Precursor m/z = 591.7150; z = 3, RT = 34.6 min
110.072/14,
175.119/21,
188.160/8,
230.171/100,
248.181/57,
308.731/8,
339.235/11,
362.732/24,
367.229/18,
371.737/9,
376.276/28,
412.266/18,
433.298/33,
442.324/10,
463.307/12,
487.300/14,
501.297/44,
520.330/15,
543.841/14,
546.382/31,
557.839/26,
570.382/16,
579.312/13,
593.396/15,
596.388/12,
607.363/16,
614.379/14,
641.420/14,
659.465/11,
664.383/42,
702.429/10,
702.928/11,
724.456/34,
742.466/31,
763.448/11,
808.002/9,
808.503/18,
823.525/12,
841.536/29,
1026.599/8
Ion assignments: y1 +K(tmt) (376.276), y2 +G (433.298), y3 +I (546.382), y4 +I (659.465), b5++ (501.297), b6++ +L (557.839), b7++ +I (614.379), whole tag (230.171)
Ranked matches:
  (tmt)-GK(tmt)PMELIIGK(tmt) (99%)
Modifications: a TMT 6/10/11-plex tag on the N-terminus, a TMT 6/10/11-plex tag on K2 and a TMT 6/10/11-plex tag on K10
Elemental formula: C73[13C]12H148N15[15N]3O19S
Precursor mass error: +1.6 ppm
Share of listed intensity explained: 34%
Cleavages seen: 5 of 9
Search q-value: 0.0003
Protein match: AH receptor-interacting protein (AIP, O00170)
Residues the ladder does not order: G1-E5

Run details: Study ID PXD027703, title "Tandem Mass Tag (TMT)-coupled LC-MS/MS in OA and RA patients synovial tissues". Origin (species): Homo sapiens. The sample: run type: fraction series; material: synovial tissue; mixed groups: rheumatoid arthritis pools and osteoarthritis pools; extract: high pH reversed-phase peptide fraction. Digestion enzyme: trypsin. Fragmentation by HCD; spectra measured on Q Exactive.